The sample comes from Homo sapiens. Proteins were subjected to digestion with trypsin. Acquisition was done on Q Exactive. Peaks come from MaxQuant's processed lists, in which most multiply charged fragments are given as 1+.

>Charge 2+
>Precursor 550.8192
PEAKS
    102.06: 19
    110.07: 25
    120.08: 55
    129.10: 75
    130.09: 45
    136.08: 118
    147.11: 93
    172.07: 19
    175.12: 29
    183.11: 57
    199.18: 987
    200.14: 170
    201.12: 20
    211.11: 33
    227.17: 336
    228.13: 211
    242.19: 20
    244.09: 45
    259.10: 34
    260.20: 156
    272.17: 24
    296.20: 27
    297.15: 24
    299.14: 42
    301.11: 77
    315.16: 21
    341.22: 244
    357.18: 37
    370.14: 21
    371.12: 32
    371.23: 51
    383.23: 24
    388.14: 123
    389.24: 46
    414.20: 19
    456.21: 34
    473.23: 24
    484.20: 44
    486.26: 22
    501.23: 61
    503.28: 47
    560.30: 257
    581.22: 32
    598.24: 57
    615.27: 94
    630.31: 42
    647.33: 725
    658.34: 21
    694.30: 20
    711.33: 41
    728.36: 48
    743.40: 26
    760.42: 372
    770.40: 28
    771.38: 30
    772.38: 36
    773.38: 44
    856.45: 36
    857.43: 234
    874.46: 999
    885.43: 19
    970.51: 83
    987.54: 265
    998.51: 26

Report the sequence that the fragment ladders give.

The 2+ precursor at m/z 550.8192 corresponds to a neutral mass of 1099.624 Da.

The y ladder begins at 19.018 (water plus a proton) and is read from the C-terminus:
y1 147.11: +128.09 = K
y2 260.20: +113.09 = L/I
y3 389.24: +129.04 = E
y4 503.28: +114.04 = N
y5 560.30: +57.02 = G
y6 647.33: +87.03 = S
y7 760.42: +113.09 = L/I
y8 874.46: +114.04 = N
y9 987.54: +113.08 = L/I
Remainder from the last y ion to MH+: 113.09 = L/I

The b series is read from the N-terminus and starts from a proton (1.007):
b2 227.17: +226.16 = a gap consistent with L/I + L/I
b3 341.22: +114.05 = N

The matched peptide is ILNLSGNELK, calculated mass 1099.624 Da. Note that the steps do not separate L from I.

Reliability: secure, 99%
Fragment annotation:
imm(E) 102.06
y1-H2O 129.10
y1-NH3 130.09
y1 147.11
GN internal 172.07
LS-H2O internal 183.11
a2 199.18
LN-CO internal 200.14
LS internal 201.12
b2 227.17
LN internal 228.13
y2-H2O 242.19
NE internal 244.09
SGN internal 259.10
y2 260.20
GNE internal 301.11
y6-H2O 2+ 315.16
b3 341.22
NEL internal 357.18
y3-H2O 371.23
SGNE internal 388.14
y3 389.24
GNEL internal 414.20
y4-NH3 486.26
y4 503.28
y5 560.30
y6-NH3 630.31
y6 647.33
y7-NH3 743.40
y7 760.42
y8-H2O 856.45
y8-NH3 857.43
y8 874.46
y9-NH3 970.51
y9 987.54